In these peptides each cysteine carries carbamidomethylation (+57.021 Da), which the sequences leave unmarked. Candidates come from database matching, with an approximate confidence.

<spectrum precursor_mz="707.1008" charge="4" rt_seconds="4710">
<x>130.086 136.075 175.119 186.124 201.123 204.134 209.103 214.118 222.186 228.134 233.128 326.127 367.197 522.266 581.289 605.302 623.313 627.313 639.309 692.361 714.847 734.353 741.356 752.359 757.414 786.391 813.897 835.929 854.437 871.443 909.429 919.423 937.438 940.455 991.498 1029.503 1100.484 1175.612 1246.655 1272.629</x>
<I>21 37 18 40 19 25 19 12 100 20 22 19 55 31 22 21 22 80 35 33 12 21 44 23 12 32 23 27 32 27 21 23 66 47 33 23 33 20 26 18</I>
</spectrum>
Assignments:
204.134  y(2)
367.197  y(3)
627.313  y(5)
741.356  y(6)
854.437  y(7)
991.498  y(8)
1175.612  y(10)
1246.655  y(11)
692.361  y(12)(2+)
786.391  y(14)(2+)
835.929  y(15)(2+)
871.443  y(16)(2+)
522.266  b(5)
623.313  b(6)
752.359  b(7)
937.438  b(9)
130.086  y(1)-NH3
186.124  y(2)-H2O
605.302  b(6)-H2O
734.353  b(7)-H2O
919.423  b(9)-H2O
909.429  b(18)-NH3(2+)
209.103  int. HA
228.134  int. IN
326.127  int. GMH
136.075  Y immonium
Top candidate: EAIHATEQGFAVGMHAALHINPYYGK, probability 99%
PTMs: none; Explained intensity: 67%; Protein: 4-hydroxy-tetrahydrodipicolinate synthase (KK1_018872, A0A151TB47); Position in protein: 145-170; Species: Cajanus cajan; Observed mass: 2824.374 Da; Stretches of unproven order: E1-A5, Q8-G9, G13-M14, A17-L18, P22-Y23, G25-K26

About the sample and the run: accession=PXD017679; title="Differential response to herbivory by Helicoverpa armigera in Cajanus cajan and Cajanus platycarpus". Species sampled: Cajanus cajan. Leaf proteomes of pod borer susceptible Cajanus cajan and resistant wild relative Cajanus platycarpus are compared after Helicoverpa armigera herbivory. The design likely includes control and herbivore-fed leaves at time points such as 96 h. Conditions of this sample: material: leaf. Proteolysis: trypsin. MS used: Q Exactive HF.